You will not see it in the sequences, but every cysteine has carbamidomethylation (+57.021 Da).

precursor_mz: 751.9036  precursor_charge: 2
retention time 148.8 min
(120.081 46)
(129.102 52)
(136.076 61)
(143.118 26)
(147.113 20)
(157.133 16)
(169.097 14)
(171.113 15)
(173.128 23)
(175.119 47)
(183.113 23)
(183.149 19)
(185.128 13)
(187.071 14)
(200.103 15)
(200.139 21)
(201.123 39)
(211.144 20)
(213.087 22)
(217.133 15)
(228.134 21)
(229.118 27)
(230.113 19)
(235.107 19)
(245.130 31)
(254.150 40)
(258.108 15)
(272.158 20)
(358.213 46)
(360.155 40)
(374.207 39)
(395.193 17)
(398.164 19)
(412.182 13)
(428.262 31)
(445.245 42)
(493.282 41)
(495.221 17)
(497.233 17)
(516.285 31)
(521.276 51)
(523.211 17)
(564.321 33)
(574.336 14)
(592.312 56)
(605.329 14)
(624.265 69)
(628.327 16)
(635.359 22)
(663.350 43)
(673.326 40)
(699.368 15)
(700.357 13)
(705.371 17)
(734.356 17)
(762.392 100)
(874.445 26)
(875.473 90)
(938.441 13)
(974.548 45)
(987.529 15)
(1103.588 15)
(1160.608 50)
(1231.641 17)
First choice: ISAAGEVIGMNTAIR, probability 0.99
Mods: none; Chemical formula: C63H111N19O21S; Precursor mass error: +0.3 ppm; Share of listed intensity explained: 32%; Peptide ends: one end was not made by the enzyme; Residues whose order the peaks leave open: I1-S2, N11-I14
Interpreted peaks: 762.39 y7+ | 875.47 y8+ | 1160.61 y11+ | 175.12 y1+ | 974.55 y9+ | 254.15 b3-H2O+ | 201.12 b2+ | 173.13 a2+ | 183.11 b2-H2O+ | 272.16 b3+ | 230.11 int(SAA) | 705.37 y6+ | 1231.64 y12+ | 628.33 b7+ | 1103.59 y10+ | 200.10 int(AAG) | 258.11 int(AGE) | 574.34 y5+

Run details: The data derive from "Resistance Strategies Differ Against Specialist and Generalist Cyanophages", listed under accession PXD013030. Experimental condition: organism: Synechococcus; treatment: cyanophage infection. Digestion was done with trypsin. How were the spectra acquired? On Q Exactive, using HCD.